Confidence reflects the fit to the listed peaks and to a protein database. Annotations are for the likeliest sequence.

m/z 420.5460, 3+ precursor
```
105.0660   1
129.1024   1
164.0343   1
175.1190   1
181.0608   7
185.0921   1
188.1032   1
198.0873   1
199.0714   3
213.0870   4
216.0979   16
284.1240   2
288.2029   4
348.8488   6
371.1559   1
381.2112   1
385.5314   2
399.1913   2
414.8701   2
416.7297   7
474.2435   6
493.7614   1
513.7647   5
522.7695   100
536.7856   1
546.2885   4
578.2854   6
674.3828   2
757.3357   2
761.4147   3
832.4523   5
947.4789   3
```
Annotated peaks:
y9++: 522.77
b2: 216.10
y7++: 416.73
y9+++: 348.85
y8++: 474.24
y10-NH3++: 578.29
y9-H2O++: 513.76
y7: 832.45
y2: 288.20
int(PD): 213.09
y4: 546.29
y6: 761.41
y8: 947.48
b2-NH3: 199.07
int(PDA): 284.12
y5: 674.38
precursor-NH3+++: 414.87
y1: 175.12
a2: 188.10
int(PD-CO): 185.09
b2-H2O: 198.09
int(PDAS): 371.16
y6++: 381.21
Hits: {"SQPDASKEELR": 0.99}
PTMs: none
Chemical formula: C51H86N16O21
Calculated monoisotopic mass: 1258.6153 Da
Error: +0.7 ppm
Share of listed intensity explained: 91%
Cleavages seen: 8 of 10
Neutral mass: 1258.616 Da
Order taken from the database: S1-Q2

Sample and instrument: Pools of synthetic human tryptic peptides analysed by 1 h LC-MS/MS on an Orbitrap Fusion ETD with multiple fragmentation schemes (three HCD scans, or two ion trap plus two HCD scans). Experimental condition: run type: standard. The spectra were recorded with HCD fragmentation. The peptides are synthetic standards.